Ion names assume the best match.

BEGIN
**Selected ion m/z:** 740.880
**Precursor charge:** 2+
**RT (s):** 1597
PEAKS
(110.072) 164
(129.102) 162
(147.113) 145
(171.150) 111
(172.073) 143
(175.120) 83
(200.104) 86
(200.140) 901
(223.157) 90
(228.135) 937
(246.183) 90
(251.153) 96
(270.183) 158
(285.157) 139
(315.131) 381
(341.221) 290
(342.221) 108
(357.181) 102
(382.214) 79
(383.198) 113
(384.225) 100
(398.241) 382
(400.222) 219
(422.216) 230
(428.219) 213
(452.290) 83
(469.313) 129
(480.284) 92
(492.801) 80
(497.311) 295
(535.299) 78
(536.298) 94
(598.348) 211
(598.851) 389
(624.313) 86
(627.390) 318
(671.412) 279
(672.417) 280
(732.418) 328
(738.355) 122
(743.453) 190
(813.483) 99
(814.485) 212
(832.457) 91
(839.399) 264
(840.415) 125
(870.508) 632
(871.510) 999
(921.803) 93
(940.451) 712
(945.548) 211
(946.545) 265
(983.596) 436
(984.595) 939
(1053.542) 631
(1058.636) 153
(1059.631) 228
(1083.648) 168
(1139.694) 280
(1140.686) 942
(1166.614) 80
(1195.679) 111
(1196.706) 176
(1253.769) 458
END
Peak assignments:
175.120,y1
200.104,b3
315.131,b4
400.222,a5
428.219,b5
624.313,y6
738.355,y7
839.399,y8
840.415,b9-NH3
940.451,y9
1053.542,y10
1166.614,y11
Best hit: AGADILTTNTFGGSR
Estimated confidence: confident
PTMs: none | Chemical formula: C62H101N19O23 | Monoisotopic mass: 1479.7318 Da | Protein match: Methionine synthase (DVU_1585, Q72BP9) | Location: 56-70 | Order not shown by the fragments: A1-A3, T10-S14
Probable second peptide in the scan: NIIGVIGAAPEVAKK (2+, m/z 740.45): y1 147.113, b2 228.135, b3 341.221, b4 398.241, b5 497.311, y6 671.412, y8 813.483, y9 870.508, y10 983.596

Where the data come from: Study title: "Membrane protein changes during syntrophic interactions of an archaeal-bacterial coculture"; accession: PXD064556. Species listed for the study: Nitratidesulfovibrio vulgaris str. Hildenborough and Methanococcus maripaludis S2. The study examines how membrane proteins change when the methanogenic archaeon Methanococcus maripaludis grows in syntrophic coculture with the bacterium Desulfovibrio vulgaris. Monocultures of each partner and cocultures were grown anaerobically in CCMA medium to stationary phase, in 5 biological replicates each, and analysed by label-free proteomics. Sample conditions: material: whole cells; medium: CCMA medium, anaerobic, 37 °C; time: stationary phase. Digestion protease: trypsin. Acquisition details: instrument Orbitrap Exploris 480, fragmentation HCD.